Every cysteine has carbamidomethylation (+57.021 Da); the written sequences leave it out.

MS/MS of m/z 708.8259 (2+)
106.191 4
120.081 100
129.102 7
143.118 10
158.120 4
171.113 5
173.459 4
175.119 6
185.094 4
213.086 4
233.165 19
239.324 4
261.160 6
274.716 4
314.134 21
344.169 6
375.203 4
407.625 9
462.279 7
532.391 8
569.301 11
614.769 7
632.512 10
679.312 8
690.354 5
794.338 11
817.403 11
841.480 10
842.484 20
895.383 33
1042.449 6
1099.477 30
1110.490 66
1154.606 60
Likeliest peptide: GIFGFTDSDCIGK (confidence 0.99)
Modified residues: only the fixed ones
Molecular formula: C62H93N15O21S
Error: -1.3 ppm
Share of listed intensity explained: 47%
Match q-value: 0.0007
Protein: Tryptophan--tRNA ligase, cytoplasmic (WARS1, P23381)
Position in protein: 265-277
Neutral mass: 1415.637 Da
Residues whose order the peaks leave open: G1-I2, S8-K13
Identified fragments: {"120.08": "F immonium", "895.38": "y8", "1099.48": "y10", "233.17": "internal IF-CO", "794.34": "y7", "143.12": "a2", "679.31": "y6", "614.77": "y11-H2O 2+", "129.10": "y1-H2O", "1042.45": "y9", "261.16": "internal IF", "171.11": "b2", "375.20": "b4"}

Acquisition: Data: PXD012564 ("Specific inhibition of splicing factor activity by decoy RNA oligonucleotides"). Origin (species): Homo sapiens. Sample details: strain: HEK293; material: nuclear extract; extract: biotinylated RNA oligonucleotide pull-down. Proteins were proteolysed with trypsin. Instrument used: Q Exactive. Fragment m/z values are singly charged equivalents where a charge could be assigned, and as recorded otherwise.